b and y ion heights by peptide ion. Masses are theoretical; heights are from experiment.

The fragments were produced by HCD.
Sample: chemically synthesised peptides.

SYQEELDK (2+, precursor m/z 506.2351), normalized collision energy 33
```
147.113 | 37 "y1";
251.103 | 29 "b2";
262.140 | 49 "y2";
375.224 | 36 "y3";
379.161 | 4 "b3";
381.187 | 2 "y6++";
462.719 | 7 "y7++";
504.266 | 32 "y4";
508.204 | 2 "b4";
633.309 | 65 "y5";
761.368 | 100 "y6";
924.431 | 9 "y7"
```

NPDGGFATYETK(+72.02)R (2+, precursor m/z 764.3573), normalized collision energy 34
```
175.119 | 55 "y1";
212.103 | 32 "b2";
327.130 | 19 "b3";
375.235 | 9 "y2";
384.151 | 4 "b4";
441.173 | 6 "b5";
476.283 | 27 "y3";
588.241 | 4 "b6";
605.325 | 32 "y4";
658.810 | 3 "y11++";
707.336 | 15 "y12++";
768.389 | 55 "y5";
869.436 | 89 "y6";
940.473 | 99 "y7";
1087.542 | 41 "y8";
1144.563 | 33 "y9";
1201.585 | 100 "y10";
1316.612 | 43 "y11"
```

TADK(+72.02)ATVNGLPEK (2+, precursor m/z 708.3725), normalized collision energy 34
```
147.113 | 14 "y1";
173.092 | 17 "b2";
276.155 | 7 "y2";
288.119 | 8 "b3";
373.208 | 100 "y3";
486.292 | 4 "y4";
488.235 | 9 "b4";
543.314 | 9 "y5";
559.272 | 4 "b5";
564.817 | 1 "y10++";
657.357 | 14 "y6";
660.320 | 1 "b6";
756.425 | 10 "y7";
759.388 | 1 "b7";
857.473 | 27 "y8";
873.431 | 2 "b8";
928.510 | 34 "y9";
1128.626 | 4 "y10";
1243.653 | 10 "y11"
```

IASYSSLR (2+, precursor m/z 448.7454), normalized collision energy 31
```
175.119 | 25 "y1";
185.128 | 41 "b2";
272.160 | 13 "b3";
288.203 | 2 "y2";
313.169 | 3 "y5++";
375.235 | 6 "y3";
462.267 | 25 "y4";
625.330 | 19 "y5";
712.362 | 100 "y6";
783.400 | 95 "y7"
```

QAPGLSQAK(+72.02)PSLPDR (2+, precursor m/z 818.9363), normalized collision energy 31
```
175.119 | 38 "y1";
200.103 | 12 "b2";
290.146 | 2 "y2";
297.156 | 4 "b3";
354.177 | 5 "b4";
387.199 | 43 "y3";
467.261 | 5 "b5";
500.283 | 4 "y4";
554.293 | 6 "b6";
587.315 | 7 "y5";
682.352 | 1 "b7";
684.367 | 100 "y6";
719.388 | 80 "y13++";
884.484 | 26 "y7";
955.521 | 31 "y8";
1050.558 | 1 "b10";
1083.579 | 16 "y9";
1170.611 | 33 "y10";
1283.695 | 5 "y11";
1340.717 | 5 "y12";
1437.770 | 26 "y13";
1508.807 | 1 "y14"
```

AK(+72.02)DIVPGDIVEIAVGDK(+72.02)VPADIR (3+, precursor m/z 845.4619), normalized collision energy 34
```
175.119 | 72 "y1";
272.160 | 25 "b2";
288.203 | 100 "y2";
387.187 | 36 "b3";
491.266 | 12 "b9++";
500.271 | 21 "b4";
540.800 | 17 "b10++";
571.314 | 84 "y10++";
571.320 | 84 "y5";
599.340 | 38 "b5";
670.388 | 26 "y6";
868.441 | 14 "b8";
870.504 | 21 "y7";
981.525 | 14 "b9";
982.533 | 12 "b18++";
985.531 | 18 "y8";
1042.553 | 98 "y9";
1074.599 | 10 "y20++";
1141.621 | 43 "y10";
1209.636 | 10 "b11";
1212.658 | 29 "y11";
1325.742 | 10 "y12";
1454.785 | 10 "y13"
```

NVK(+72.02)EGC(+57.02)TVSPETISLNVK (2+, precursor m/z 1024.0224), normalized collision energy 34
```
147.113 | 100 "y1";
214.119 | 37 "b2";
360.224 | 42 "y3";
414.235 | 99 "b3";
473.308 | 39 "y4";
560.340 | 37 "y5";
1000.567 | 68 "y9";
1087.599 | 72 "y10"
```

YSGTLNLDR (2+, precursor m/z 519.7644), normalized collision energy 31
```
175.119 | 38 "y1";
251.103 | 30 "b2";
308.124 | 2 "b3";
366.206 | 1 "y6++";
394.717 | 1 "y7++";
403.230 | 9 "y3";
409.172 | 3 "b4";
517.273 | 37 "y4";
522.256 | 1 "b5";
630.357 | 38 "y5";
636.299 | 1 "b6";
731.405 | 16 "y6";
749.383 | 1 "b7";
788.426 | 100 "y7";
864.410 | 1 "b8";
875.458 | 76 "y8"
```

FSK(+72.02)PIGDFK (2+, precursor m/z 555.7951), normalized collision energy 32
```
147.113 | 14 "y1";
235.108 | 7 "b2";
294.181 | 36 "y2";
338.687 | 3 "y6++";
409.208 | 3 "y3";
435.224 | 7 "b3";
438.745 | 7 "y7++";
466.230 | 16 "y4";
482.261 | 2 "y8++";
532.277 | 1 "b4";
579.314 | 4 "y5";
676.366 | 100 "y6";
702.382 | 1 "b6";
817.409 | 1 "b7";
876.483 | 11 "y7";
963.515 | 9 "y8"
```

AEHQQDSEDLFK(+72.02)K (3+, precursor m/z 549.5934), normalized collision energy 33
```
147.113 | 24 "y1";
201.087 | 11 "b2";
233.606 | 2 "b4++";
297.635 | 4 "b5++";
304.194 | 4 "y4++";
338.146 | 21 "b3";
347.229 | 77 "y2";
355.149 | 11 "b6++";
398.665 | 6 "b7++";
466.204 | 28 "b4";
494.297 | 100 "y3";
520.699 | 4 "b9++";
577.241 | 3 "b10++";
594.263 | 20 "b5";
607.381 | 35 "y4";
709.290 | 29 "b6";
722.408 | 70 "y5";
796.322 | 18 "b7";
851.451 | 16 "y6";
925.365 | 7 "b8";
938.483 | 7 "y7";
1040.392 | 24 "b9";
1053.510 | 4 "y8";
1153.476 | 3 "b10"
```

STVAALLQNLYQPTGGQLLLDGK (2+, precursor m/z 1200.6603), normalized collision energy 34
```
147.113 | 5 "y1";
189.087 | 2 "b2";
204.134 | 24 "y2";
288.155 | 10 "b3";
319.161 | 29 "y3";
359.193 | 16 "b4";
430.230 | 24 "b5";
432.245 | 30 "y4";
543.314 | 25 "b6";
545.329 | 20 "y5";
656.398 | 10 "b7";
658.413 | 17 "y6";
784.456 | 4 "b8";
786.472 | 3 "y7";
843.493 | 7 "y8";
898.499 | 8 "b9";
900.515 | 16 "y9";
1001.563 | 6 "y10";
1011.583 | 15 "b10";
1098.615 | 100 "y11";
1226.674 | 8 "y12";
1389.737 | 27 "y13";
1502.821 | 7 "y14";
1557.827 | 6 "b15";
1616.864 | 9 "y15";
1744.923 | 4 "y16"
```